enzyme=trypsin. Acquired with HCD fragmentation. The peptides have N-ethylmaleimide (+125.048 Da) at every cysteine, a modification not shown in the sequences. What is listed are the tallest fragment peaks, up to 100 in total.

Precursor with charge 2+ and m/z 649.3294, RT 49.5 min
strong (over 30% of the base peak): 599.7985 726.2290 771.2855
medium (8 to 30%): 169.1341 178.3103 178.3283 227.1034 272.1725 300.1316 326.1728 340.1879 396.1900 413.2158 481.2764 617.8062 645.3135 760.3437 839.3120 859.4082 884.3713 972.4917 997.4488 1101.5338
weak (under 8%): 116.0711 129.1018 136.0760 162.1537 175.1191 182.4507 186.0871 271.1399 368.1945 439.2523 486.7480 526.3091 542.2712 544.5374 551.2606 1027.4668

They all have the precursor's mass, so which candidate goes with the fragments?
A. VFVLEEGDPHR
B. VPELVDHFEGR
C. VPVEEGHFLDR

Candidate B, VPELVDHFEGR.

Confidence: 0.99
Peak identities: [(169.1341, "a2"), (175.1191, "y1"), (227.1034, "int PE"), (326.1728, "b3"), (340.1879, "int PEL"), (439.2523, "b4"), (486.7480, "y8²⁺"), (542.2712, "y9-H2O²⁺"), (551.2606, "y9²⁺"), (599.7985, "y10²⁺"), (645.3135, "y5"), (760.3437, "y6"), (859.4082, "y7"), (972.4917, "y8"), (1101.5338, "y9")]